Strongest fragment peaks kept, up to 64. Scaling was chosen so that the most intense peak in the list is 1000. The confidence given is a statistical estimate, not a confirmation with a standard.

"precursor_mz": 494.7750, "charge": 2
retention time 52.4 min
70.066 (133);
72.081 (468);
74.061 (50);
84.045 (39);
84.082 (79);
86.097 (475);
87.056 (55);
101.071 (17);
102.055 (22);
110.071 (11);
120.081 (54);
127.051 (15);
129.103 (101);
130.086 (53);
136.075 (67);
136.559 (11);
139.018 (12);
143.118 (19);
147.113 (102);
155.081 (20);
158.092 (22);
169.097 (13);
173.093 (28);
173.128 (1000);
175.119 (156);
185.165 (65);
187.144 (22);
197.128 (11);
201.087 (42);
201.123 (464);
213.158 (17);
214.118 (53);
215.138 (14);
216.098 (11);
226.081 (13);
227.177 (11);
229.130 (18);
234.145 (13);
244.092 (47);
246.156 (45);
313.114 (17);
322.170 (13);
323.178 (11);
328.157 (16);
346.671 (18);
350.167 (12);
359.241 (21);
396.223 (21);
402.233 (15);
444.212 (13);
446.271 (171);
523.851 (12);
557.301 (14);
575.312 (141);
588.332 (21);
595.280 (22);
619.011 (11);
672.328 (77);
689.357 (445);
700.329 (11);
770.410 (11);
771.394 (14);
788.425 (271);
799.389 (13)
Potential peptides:
- SLVNESLAR [0.99]
Mods: none
Mass error: +0.5 ppm
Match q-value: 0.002
Precursor neutral mass: 987.535 Da
Order taken from the database: S1-L2
Ion assignments:
ion	m/z
y1+ +R	175.119
y2+ +A	246.156
y3+ +L	359.241
y4+ +S	446.271
y5+ +E	575.312
y6+ +N	689.357
y7+ +V	788.425
b2+ +SL	201.123
y1-NH3+	158.092
y2-NH3+	229.130
y5-H2O+	557.301
y6-NH3+	672.328
y7-H2O+	770.410
y7-NH3+	771.394
b4-H2O+	396.223
a2+	173.128
internal-LV-CO	185.165
internal-LV	213.158
internal-VN	214.118
internal-NE-CO	216.098
internal-NE-H2O	226.081
internal-NE	244.092
internal-NESL	444.212
imm(V)	72.081
imm(E-H2O)	84.045
imm(L/I)	86.097
imm(N)	87.056
imm(E)	102.055

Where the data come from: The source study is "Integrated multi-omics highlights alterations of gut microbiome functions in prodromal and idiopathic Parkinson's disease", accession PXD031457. Protease for the digest: trypsin. Recorded on Q Exactive HF.